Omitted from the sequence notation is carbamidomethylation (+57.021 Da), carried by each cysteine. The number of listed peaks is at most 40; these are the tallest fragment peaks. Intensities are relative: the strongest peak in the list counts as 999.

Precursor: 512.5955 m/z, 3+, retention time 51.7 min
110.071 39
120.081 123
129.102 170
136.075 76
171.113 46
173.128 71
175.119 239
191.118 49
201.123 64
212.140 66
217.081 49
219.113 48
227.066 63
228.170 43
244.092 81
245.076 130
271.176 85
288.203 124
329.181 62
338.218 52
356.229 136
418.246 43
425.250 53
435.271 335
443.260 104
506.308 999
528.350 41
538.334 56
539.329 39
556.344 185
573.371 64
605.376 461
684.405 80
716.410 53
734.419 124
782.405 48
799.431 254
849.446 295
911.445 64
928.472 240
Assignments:
a(2) 129.102
imm H 110.071
imm F 120.081
imm Y 136.075
Peptide matches: {"VGDIFHAVVQYCK": 0.60}
Observed mass: 1534.765 Da
Further peaks fit a co-eluting peptide: KVQSLQDEVAFLR (3+), giving y(1) 175.119, b(2) 228.170, y(2) 288.203, b(3) 356.229, y(3) 435.271, b(4) 443.260, y(4) 506.308, b(5) 556.344, y(5) 605.376, b(6) 684.405, y(6) 734.419, b(7) 799.431, y(7) 849.446, b(8) 928.472

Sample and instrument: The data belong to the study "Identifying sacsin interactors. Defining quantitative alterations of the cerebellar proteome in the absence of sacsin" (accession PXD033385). Species listed for the study: Homo sapiens and Mus musculus. Digestion was done with trypsin. Dissociation method: HCD.